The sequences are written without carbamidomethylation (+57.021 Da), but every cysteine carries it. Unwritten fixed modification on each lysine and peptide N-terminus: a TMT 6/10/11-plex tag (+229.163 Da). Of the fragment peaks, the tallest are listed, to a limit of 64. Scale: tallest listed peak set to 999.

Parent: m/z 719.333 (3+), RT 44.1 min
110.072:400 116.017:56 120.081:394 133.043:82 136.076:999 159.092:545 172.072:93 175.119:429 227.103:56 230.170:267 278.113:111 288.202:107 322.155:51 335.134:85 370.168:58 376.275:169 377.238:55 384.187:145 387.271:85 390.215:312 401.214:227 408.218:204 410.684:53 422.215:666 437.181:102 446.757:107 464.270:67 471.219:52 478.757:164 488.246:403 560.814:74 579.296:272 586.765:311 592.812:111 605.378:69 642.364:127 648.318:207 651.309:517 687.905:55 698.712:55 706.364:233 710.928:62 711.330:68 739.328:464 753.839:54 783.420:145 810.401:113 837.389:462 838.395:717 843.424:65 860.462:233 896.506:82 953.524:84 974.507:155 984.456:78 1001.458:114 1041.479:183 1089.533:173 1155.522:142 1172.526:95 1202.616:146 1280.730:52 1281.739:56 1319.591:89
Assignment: YADCVYNGFWYSPER, probability 0.99
Modified residues: only the fixed ones
Formula: C97[13C]4H135N22[15N]O28S
Bond coverage: 12 of 14
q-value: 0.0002
Protein: Argininosuccinate synthase (argG, A0A6P1ZFM9)
Species: Oceanidesulfovibrio marinus
Precursor neutral mass: 2154.977 Da
Order not fixed by the main ion series: Y1-A2, P13-E14
What each peak is:
y1 175.119
y3 401.214
y4 488.246
y5 651.309
y6 837.389
y7 984.456
y8 1041.479
y9 1155.522
b2 464.270
b3 579.296
b4 739.328
b5 838.395
b6 1001.458
b8 1172.526
b9 1319.591
y3-NH3 384.187
y4-NH3 471.219
y6-NH3++ 410.684
a4 711.330
a5 810.401
internal-NG 172.072
internal-PE 227.103
internal-YN 278.113
internal-YNG 335.134
internal-WYS 437.181
immonium F 120.081
immonium C(cam) 133.043
immonium Y 136.076
immonium W 159.092
cleaved tag 230.170
Probable second peptide in the scan: M[Oxidation]TVEHLLDNPNFDVIR [z=3] - y2 288.202, y3 387.271, b4 706.364, b5 843.424, y7 860.462, y8 974.507, y9 1089.533, y10 1202.616

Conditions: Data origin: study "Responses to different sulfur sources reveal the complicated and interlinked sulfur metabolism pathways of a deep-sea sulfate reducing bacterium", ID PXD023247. This one is from Oceanidesulfovibrio marinus. Sample conditions: run type: fraction series; strain: CS1; material: cells. The digesting enzyme was trypsin. Spectra were recorded on Q Exactive Plus using HCD fragmentation.